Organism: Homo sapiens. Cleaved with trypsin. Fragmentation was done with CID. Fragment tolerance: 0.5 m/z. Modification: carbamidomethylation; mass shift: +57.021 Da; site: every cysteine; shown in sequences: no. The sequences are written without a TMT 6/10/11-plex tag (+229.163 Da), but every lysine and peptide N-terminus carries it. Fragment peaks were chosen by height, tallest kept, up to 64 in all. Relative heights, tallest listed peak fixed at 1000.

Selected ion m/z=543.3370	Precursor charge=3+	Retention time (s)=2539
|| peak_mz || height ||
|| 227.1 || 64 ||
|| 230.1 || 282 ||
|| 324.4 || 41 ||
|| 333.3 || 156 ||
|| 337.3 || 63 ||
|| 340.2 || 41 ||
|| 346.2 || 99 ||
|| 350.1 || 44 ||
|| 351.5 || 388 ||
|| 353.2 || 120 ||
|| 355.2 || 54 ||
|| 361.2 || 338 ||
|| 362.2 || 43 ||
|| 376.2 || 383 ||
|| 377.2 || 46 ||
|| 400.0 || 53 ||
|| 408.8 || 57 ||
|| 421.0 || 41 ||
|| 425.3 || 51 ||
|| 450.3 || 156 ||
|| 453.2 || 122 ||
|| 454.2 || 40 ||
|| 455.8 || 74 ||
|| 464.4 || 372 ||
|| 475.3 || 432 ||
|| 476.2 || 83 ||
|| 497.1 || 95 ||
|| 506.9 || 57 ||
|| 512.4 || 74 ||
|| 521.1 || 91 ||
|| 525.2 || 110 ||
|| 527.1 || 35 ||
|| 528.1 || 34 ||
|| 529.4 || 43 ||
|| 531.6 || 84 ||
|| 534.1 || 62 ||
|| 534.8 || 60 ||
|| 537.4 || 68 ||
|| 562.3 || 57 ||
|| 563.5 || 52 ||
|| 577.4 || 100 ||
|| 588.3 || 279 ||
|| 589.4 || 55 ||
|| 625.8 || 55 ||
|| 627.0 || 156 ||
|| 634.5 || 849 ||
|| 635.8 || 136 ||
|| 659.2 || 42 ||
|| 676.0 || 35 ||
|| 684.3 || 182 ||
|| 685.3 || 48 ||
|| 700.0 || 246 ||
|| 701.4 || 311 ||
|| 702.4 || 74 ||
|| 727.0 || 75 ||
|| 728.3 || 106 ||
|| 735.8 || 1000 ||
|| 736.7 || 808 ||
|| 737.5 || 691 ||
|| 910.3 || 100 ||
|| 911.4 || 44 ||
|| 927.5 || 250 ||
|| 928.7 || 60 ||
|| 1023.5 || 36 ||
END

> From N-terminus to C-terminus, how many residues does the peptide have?
It contains 10 residues.

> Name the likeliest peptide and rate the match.
MPSRPELLVK (very strong, 99%)

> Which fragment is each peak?
634.5 (y(9)^2); 475.3 (y(2)); 351.5 (b(4)^2 or y(4)^2); 376.2 (y(1)); 464.4 (y(6)^2 or b(6)^2); 361.2 (b(1)); 701.4 (b(4)); 588.3 (y(3)); 927.5 (y(6)); 684.3 (b(4)-NH3); 627.0 (b(9)^2); 333.3 (a(1)); 577.4 (b(8)^2); 521.1 (b(7)^2); 476.2 (y(2)+i); 702.4 (b(4)+i); 928.7 (y(6)+i); 589.4 (y(3)+i); 685.3 (b(4)-NH3+i); 377.2 (y(1)+i); 362.2 (b(1)+i); 1023.5 (b(7)-NH3)